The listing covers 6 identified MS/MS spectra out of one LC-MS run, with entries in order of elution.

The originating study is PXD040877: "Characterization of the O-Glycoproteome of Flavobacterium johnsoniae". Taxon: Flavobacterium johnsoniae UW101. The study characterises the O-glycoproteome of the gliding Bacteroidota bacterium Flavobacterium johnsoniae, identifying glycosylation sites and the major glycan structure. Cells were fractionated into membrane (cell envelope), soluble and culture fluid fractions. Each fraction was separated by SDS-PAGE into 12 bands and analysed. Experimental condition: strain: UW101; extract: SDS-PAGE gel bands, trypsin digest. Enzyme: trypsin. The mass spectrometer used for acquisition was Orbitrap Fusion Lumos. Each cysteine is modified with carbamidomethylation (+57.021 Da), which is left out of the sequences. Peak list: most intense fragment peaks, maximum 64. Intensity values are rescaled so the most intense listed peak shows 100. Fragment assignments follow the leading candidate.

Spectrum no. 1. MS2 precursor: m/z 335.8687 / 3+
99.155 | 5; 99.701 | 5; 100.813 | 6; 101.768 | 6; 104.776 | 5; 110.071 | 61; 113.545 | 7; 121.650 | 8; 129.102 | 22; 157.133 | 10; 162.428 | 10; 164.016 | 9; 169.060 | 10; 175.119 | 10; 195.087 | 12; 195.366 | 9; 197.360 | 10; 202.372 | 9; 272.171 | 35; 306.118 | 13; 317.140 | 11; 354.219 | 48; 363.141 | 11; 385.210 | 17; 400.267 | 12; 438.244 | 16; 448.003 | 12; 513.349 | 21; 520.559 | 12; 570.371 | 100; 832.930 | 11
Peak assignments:
  110.071 imm. H
  157.133 a2
  175.119 y1
  195.087 internal HG
  272.171 y2
  354.219 y6++
  400.267 y3
  438.244 y8-NH3++
  513.349 y4
  570.371 y5
Best hit: LANHGLKPR
Posterior probability: 0.99

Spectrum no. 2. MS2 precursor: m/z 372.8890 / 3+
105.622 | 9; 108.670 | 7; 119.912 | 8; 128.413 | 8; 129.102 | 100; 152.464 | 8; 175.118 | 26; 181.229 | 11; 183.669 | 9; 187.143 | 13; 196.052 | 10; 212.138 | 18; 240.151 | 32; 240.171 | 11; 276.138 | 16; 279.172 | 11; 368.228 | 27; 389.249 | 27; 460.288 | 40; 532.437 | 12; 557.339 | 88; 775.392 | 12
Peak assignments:
  175.118 y1
  279.172 y5++
  368.228 b4-CH4SO
  389.249 y3
  460.288 y4
  557.339 y5
Best hit: KGVM(ox)KPATIR
Posterior probability: 0.90

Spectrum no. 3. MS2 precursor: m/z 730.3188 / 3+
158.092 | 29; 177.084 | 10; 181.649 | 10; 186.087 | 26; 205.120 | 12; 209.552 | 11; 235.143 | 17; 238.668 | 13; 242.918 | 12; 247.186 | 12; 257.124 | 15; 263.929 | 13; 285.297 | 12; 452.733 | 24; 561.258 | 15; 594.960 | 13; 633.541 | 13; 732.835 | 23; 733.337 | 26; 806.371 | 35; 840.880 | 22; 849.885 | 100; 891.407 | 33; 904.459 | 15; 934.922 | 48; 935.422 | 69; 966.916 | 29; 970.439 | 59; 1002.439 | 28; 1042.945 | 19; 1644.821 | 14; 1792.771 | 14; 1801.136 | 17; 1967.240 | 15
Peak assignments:
  158.092 a2
  186.087 b2
  257.124 b3
  452.733 y8++
  732.835 y13++
  733.337 y13++ M+1
  806.371 y14++
  840.880 y15-H2O++
  849.885 y15++
  904.459 y8
  934.922 y17-CH4SO++
  935.422 y17-CH4SO++ M+1
  966.916 y17++
  970.439 y18-CH4SO++
  1002.439 y18++
Best hit: NAASM(ox)SFTTNEDTGANETRR
Posterior probability: 0.90

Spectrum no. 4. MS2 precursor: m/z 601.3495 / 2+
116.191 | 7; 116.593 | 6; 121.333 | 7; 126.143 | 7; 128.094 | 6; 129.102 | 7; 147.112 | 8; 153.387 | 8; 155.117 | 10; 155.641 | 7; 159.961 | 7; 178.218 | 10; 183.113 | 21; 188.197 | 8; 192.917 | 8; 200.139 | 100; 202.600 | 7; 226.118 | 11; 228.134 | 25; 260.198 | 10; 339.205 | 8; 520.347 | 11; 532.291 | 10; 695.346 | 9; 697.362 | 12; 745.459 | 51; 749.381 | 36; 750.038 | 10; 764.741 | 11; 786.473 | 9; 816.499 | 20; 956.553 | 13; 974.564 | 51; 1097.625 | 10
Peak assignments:
  129.102 y1-H2O
  147.112 y1
  200.139 a2
  226.118 internal PQ
  228.134 b2
  260.198 y2
  520.347 y4
  745.459 y6
  816.499 y7
  956.553 y9-H2O
  974.564 y9
Best hit: NLGTAPQFIIK
Posterior probability: 0.99

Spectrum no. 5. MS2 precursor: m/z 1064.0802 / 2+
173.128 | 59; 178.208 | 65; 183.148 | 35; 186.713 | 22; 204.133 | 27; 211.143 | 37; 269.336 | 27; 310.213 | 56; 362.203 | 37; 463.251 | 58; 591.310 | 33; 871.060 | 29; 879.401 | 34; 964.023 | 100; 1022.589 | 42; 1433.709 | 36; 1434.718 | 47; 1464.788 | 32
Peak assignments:
  173.128 a2
  183.148 internal IP-CO
  204.133 y2
  211.143 internal IP
  310.213 internal PIV
  362.203 y4
  463.251 y5
  591.310 y6
  879.401 y9
  964.023 y19++
  1022.589 b10
  1433.709 y14
  1434.718 y14 M+1
Best hit: SIPIVLAGRDLIGCAQTGTGK
Posterior probability: 0.90

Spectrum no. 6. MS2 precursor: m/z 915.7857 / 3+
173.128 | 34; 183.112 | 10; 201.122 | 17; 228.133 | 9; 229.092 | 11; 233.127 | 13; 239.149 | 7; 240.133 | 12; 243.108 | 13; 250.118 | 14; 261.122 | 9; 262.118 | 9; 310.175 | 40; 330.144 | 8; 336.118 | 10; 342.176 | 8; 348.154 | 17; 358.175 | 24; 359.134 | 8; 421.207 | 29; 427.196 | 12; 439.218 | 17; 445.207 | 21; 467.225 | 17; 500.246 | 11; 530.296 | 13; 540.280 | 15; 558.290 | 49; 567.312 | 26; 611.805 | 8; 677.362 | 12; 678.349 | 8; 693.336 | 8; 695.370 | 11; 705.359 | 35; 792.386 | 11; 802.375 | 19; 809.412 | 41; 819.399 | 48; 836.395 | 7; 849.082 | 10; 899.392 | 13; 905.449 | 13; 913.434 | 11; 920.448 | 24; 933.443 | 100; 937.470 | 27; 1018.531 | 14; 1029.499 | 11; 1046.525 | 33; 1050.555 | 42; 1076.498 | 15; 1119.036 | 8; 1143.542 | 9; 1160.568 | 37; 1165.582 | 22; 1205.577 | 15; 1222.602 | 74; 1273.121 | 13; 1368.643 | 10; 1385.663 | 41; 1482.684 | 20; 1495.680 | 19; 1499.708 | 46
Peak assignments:
  173.128 a2
  183.112 b2-H2O
  201.122 b2
  228.133 internal NI
  229.092 internal NN
  233.127 internal PY-CO
  243.108 internal QN
  261.122 internal PY
  262.118 internal FN
  310.175 y2
  330.144 internal PYS-H2O
  336.118 internal YGD
  342.176 internal NNI
  348.154 internal PYS
  358.175 internal PPY
  421.207 y3-H2O
  439.218 y3
  445.207 internal PPYS
  500.246 internal NQKE
  530.296 a5
  540.280 b5-H2O
  558.290 b5
  567.312 y4
  611.805 y10++
  677.362 y5-H2O
  678.349 y5-NH3
  693.336 y11++
  695.370 y5
  705.359 internal PPYSLF
  792.386 y6-NH3
  809.412 y6
  849.082 y21+++
  920.448 y7-NH3
  937.470 y7
  1050.555 y8
  1165.582 y9
  1205.577 y10-NH3
  1222.602 y10
  1273.121 y21++
  1368.643 y11-NH3
  1385.663 y11
  1482.684 y12-NH3
  1499.708 y12
Best hit: VTPPYSLFNNINYGDLQNQKEYK
Posterior probability: 0.99